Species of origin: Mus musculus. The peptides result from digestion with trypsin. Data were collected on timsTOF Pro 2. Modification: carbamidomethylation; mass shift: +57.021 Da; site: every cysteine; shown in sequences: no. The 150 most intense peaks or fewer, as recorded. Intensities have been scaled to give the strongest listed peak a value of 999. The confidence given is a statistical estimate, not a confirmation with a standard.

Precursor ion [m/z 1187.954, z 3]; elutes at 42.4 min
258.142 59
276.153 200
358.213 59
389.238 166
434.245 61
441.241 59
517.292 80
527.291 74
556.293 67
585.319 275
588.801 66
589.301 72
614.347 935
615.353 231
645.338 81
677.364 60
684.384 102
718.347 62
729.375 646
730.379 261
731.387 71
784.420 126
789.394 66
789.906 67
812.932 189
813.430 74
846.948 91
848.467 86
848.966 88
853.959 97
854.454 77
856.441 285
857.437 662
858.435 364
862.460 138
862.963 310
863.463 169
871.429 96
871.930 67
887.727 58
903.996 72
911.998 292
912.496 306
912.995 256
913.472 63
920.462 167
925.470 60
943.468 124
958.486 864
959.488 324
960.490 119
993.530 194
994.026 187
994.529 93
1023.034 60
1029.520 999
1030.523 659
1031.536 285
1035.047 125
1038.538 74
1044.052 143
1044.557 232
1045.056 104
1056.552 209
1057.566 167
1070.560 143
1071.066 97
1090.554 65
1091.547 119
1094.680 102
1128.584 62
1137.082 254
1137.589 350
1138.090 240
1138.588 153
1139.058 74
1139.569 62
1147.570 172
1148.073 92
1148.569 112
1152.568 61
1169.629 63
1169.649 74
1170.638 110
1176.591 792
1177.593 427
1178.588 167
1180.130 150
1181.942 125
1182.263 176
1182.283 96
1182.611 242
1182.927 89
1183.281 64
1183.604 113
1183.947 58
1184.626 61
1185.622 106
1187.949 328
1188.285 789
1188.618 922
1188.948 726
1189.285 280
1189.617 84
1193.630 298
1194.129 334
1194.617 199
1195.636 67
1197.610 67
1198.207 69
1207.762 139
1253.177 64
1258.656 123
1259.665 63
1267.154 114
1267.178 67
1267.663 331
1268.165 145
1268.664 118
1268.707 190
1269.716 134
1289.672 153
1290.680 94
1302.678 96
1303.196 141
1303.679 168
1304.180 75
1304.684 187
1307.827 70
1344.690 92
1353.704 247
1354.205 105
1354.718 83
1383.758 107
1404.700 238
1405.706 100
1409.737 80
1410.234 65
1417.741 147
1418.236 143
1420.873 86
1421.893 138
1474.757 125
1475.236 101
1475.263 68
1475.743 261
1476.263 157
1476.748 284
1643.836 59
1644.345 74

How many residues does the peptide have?
Residue count: 33.

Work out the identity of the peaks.
y2 (276.153), y3 (389.238), y4 (517.292), y5 (614.347), y6 (729.375), y7 (857.437), y8 (958.486), y9 (1029.520), y10 (1176.591), y10^2 (588.801), y11 (1289.672), y11^2 (645.338), y12 (1404.700), y13 (1475.743), y20^2 (1090.554), y21^2 (1147.570), y25^2 (1353.704), b5 (585.319), b8 (856.441), b9 (943.468), b10 (1056.552), b11 (1169.649), b12 (1268.707), b15^2 (784.420), b16^2 (812.932), b17^2 (862.460), b18^2 (911.998), b19^2 (993.530), b20^2 (1044.052), b22^2 (1137.082), b23^2 (1193.630), b24^2 (1267.154), b25^2 (1302.678), b28^2 (1474.757), b31^2 (1643.836), y2-18 (258.142), y21-17^2 (1139.058), b9-18 (925.470), b10-18 (1038.538), b17-17^2 (853.959), b20-18^2 (1035.047), b21-18^2 (1070.560), b23-18^2 (1184.626), b24-17^2 (1258.656), b26-17^2 (1344.690), p-18^3 (1181.942), p^3 (1187.949), y10^2+i (589.301), y5+i (615.353), y6+i (730.379), y6+2i (731.387), b16^2+i (813.430), b17-17^2+i (854.454), y7+i (858.435), b18^2+i (912.496), b18^2+2i (912.995), y8+i (959.488), y8+2i (960.490), b19^2+i (994.026), b19^2+2i (994.529), y9+i (1030.523), b20^2+i (1044.557), b20^2+2i (1045.056), b21-18^2+i (1071.066), b22^2+i (1137.589), b22^2+2i (1138.090), b22^2+3i (1138.588), y21-17^2+i (1139.569), y21^2+i (1148.073), y21^2+2i (1148.569), y10+i (1177.593), y10+2i (1178.588), p-18^3+i (1182.283), p-18^3+2i (1182.611), p^3+i (1188.285), p^3+2i (1188.618), p^3+3i (1188.948), b23^2+i (1194.129), b24^2+i (1267.663), b24^2+2i (1268.165), b24^2+3i (1268.664), b12+i (1269.716), y11+i (1290.680), y25^2+i (1354.205), y25^2+2i (1354.718), y12+i (1405.706), b28^2+i (1475.263), y13+i (1476.748), b31^2+i (1644.345)

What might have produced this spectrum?
VKEEVGDVSILVNNAGVVYTADLFATQDPQIEK
Certainty: 99%
Lower-ranked matches: none close

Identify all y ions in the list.
y2, y3, y4, y5, y6, y7, y8, y9, y10, y11, y12, y13, y20, y21 and y25.

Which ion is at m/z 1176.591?
That's y10 at m/z 1176.591, in other words the last 10 residues (FATQDPQIEK), charge 1+.

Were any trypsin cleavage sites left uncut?
The enzyme failed to cut after K2, giving a count of 1.